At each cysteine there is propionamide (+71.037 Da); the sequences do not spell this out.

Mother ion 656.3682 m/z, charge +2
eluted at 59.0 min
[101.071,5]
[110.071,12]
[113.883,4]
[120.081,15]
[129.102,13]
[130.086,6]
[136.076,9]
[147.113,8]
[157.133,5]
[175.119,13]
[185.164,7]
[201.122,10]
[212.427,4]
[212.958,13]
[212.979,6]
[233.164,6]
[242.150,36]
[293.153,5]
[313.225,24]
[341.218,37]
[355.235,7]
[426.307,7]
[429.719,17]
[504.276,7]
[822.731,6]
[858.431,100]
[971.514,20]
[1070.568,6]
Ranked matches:
1. AGLVIPQESLER (strong, 90%)
PTMs: none; Elemental formula: C57H98N16O19; Mass error: +1.9 ppm; Explained intensity: 66%
Annotation: y1 at 175.12; y4 at 504.28; y7 at 858.43; y7(2+) at 429.72; y8 at 971.51; b3 at 242.15; b4 at 341.22; a2 at 101.07; a4 at 313.23; internal-SL at 201.12

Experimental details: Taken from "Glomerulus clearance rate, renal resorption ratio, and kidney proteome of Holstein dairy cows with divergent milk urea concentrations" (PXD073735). Origin (species): Bos taurus. Sample conditions: strain: German Holstein; material: kidney cortex and medulla; medium: total mixed ration, 15% crude protein. The peptides come from proteins digested with trypsin. Measured on Q Exactive HF.